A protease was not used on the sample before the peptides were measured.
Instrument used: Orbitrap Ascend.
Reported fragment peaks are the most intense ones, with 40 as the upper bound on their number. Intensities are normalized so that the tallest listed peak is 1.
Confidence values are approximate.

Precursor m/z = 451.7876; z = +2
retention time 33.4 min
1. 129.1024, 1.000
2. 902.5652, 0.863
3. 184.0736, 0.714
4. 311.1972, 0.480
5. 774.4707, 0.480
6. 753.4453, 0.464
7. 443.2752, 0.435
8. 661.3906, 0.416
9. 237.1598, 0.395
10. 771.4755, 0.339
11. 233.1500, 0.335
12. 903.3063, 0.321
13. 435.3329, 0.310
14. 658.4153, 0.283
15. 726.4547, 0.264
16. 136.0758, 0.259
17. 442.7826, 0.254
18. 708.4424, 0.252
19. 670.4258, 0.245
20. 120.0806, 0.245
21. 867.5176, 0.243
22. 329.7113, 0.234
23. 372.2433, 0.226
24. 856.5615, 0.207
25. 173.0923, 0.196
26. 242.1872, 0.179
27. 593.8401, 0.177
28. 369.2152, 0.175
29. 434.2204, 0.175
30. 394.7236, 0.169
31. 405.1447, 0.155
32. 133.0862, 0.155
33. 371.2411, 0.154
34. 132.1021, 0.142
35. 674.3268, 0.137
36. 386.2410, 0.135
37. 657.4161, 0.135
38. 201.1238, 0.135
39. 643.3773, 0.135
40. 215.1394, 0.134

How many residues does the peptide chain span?
The peptide is 8 residues long.

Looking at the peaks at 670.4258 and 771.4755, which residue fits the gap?
The step is 101.0497; threonine (T) has residue mass 101.0477 and matches it.

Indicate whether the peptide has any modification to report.
None to report.

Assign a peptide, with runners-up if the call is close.
KIKVSNTL, probability 99%

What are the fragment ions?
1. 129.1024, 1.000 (unassigned)
2. 902.5652, 0.863 (precursor)
3. 184.0736, 0.714 (unassigned)
4. 311.1972, 0.480 (unassigned)
5. 774.4707, 0.480 (y7)
6. 753.4453, 0.464 (unassigned)
7. 443.2752, 0.435 (precursor-NH3^2+)
8. 661.3906, 0.416 (y6)
9. 237.1598, 0.395 (unassigned)
10. 771.4755, 0.339 (b7)
11. 233.1500, 0.335 (y2)
12. 903.3063, 0.321 (unassigned)
13. 435.3329, 0.310 (unassigned)
14. 658.4153, 0.283 (unassigned)
15. 726.4547, 0.264 (unassigned)
16. 136.0758, 0.259 (unassigned)
17. 442.7826, 0.254 (precursor-H2O^2+)
18. 708.4424, 0.252 (unassigned)
19. 670.4258, 0.245 (b6)
20. 120.0806, 0.245 (unassigned)
21. 867.5176, 0.243 (unassigned)
22. 329.7113, 0.234 (unassigned)
23. 372.2433, 0.226 (unassigned)
24. 856.5615, 0.207 (unassigned)
25. 173.0923, 0.196 (unassigned)
26. 242.1872, 0.179 (b2)
27. 593.8401, 0.177 (unassigned)
28. 369.2152, 0.175 (unassigned)
29. 434.2204, 0.175 (y4)
30. 394.7236, 0.169 (unassigned)
31. 405.1447, 0.155 (unassigned)
32. 133.0862, 0.155 (unassigned)
33. 371.2411, 0.154 (unassigned)
34. 132.1021, 0.142 (y1)
35. 674.3268, 0.137 (unassigned)
36. 386.2410, 0.135 (b7^2+)
37. 657.4161, 0.135 (unassigned)
38. 201.1238, 0.135 (unassigned)
39. 643.3773, 0.135 (y6-H2O)
40. 215.1394, 0.134 (y2-H2O)

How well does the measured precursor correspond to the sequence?
m/z (calc) = 451.7871; error = +1.1 ppm.

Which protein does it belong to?
V-type proton ATPase subunit E 1 (ATP6V1E1, P36543), residues 189 to 196.

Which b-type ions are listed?
b2, b6 and b7.